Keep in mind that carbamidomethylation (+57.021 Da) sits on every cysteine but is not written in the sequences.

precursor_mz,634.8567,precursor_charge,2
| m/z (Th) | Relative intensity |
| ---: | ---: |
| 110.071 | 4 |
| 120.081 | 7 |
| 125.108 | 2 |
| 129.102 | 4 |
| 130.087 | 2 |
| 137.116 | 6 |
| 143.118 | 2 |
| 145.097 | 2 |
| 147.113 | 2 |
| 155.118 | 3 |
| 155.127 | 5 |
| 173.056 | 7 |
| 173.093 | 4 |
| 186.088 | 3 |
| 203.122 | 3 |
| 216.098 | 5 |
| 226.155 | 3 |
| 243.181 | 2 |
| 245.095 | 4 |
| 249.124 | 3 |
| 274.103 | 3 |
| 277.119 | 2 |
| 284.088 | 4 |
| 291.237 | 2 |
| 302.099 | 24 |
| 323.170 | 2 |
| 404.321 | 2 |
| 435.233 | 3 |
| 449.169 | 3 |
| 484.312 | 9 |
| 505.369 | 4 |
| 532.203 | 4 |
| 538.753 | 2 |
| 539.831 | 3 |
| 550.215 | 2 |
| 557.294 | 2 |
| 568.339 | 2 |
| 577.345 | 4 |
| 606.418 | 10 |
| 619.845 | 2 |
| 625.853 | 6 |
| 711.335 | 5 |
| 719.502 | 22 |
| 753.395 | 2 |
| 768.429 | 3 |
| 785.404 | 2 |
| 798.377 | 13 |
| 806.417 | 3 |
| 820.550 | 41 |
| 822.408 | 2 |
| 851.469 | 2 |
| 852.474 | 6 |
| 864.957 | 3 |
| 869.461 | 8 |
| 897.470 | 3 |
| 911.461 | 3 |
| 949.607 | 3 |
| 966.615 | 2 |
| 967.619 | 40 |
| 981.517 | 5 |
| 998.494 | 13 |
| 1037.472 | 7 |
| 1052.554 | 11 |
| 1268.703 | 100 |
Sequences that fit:
1. DGEFTLTTLK(+8)K(+8) - 99%
PTMs: a heavy SILAC label on K10 and a heavy SILAC label on K11; Formula: C44[13C]12H93N9[15N]4O19; Mass error: -0.5 ppm; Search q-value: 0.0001; Protein: PALM2-AKAP2 fusion protein (PALM2AKAP2, Q9Y2D5); Species: Homo sapiens
Identified fragments: 120.081 -> F immonium, 137.116 -> y1-H2O, 155.127 -> y1, 173.056 -> b2, 249.124 -> internal-FT, 274.103 -> a3, 277.119 -> internal-EF, 284.088 -> b3-H2O, 291.237 -> y2, 302.099 -> b3, 404.321 -> y3, 449.169 -> b4, 484.312 -> y8++, 505.369 -> y4, 532.203 -> b5-H2O, 539.831 -> y9-H2O++, 550.215 -> b5, 568.339 -> y10-H2O++, 577.345 -> y10++, 606.418 -> y5, 625.853 -> prec-H2O++, 719.502 -> y6, 820.550 -> y7, 949.607 -> y8-H2O, 967.619 -> y8, 1268.703 -> prec

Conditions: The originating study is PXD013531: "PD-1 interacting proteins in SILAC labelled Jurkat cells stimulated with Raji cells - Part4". The sample was prepared from Homo sapiens. Experimental condition: strain: Jurkat T cells with heavy-labelled Raji B cells; material: PD-1-OST affinity-purified complexes from cell lysate; extract: Strep-Tactin affinity purification. Proteins were subjected to digestion with trypsin. Acquisition instrument: Orbitrap Fusion Lumos. Fragment peaks have been charge-reduced to 1+ wherever their charge could be determined.